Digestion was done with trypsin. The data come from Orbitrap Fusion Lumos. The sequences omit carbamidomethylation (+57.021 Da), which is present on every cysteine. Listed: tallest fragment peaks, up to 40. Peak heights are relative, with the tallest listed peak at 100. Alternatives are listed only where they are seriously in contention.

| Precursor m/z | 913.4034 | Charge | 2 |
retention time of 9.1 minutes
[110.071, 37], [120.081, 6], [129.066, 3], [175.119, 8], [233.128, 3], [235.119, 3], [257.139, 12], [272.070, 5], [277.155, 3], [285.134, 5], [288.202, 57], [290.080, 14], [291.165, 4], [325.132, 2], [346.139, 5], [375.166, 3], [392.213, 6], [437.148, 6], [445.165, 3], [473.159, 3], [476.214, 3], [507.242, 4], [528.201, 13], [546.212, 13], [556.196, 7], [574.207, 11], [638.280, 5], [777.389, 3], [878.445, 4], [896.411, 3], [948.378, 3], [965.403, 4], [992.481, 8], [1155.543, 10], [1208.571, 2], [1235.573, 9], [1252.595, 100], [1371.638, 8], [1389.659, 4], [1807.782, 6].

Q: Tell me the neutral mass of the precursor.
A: Applying (m/z − 1.00728) × 2 yields 1824.792 Da.

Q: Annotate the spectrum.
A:
- 175.119: y1
- 288.202: y2
- 777.389: y6
- 878.445: y7
- 992.481: y8
- 1155.543: y9
- 1252.595: y10
- 1389.659: y11
- 290.080: b2
- 437.148: b3
- 574.207: b4
- 1235.573: y10-NH3
- 1371.638: y11-H2O
- 272.070: b2-H2O
- 556.196: b4-H2O
- 546.212: a4
- 235.119: int(HP)
- 257.139: int(FH-CO)
- 285.134: int(FH)
- 375.166: int(PYN)
- 445.165: int(CFH)
- 476.214: int(PYNT)
- 110.071: imm(H)
- 120.081: imm(F)

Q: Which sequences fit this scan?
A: ECFHPYNTCITDLR
Reliability: high

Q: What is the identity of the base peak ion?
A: m/z: 1252.595 | Ion: y10 | Description: the last 10 residues (PYNTCITDLR), charge 1+

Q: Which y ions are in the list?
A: y1, y2, y6, y7, y8, y9, y10 and y11.

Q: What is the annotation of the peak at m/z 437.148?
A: The annotation at m/z 437.148 is b3, which stands for the first 3 residues (ECF), charge 1+.

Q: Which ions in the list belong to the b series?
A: b2, b3 and b4.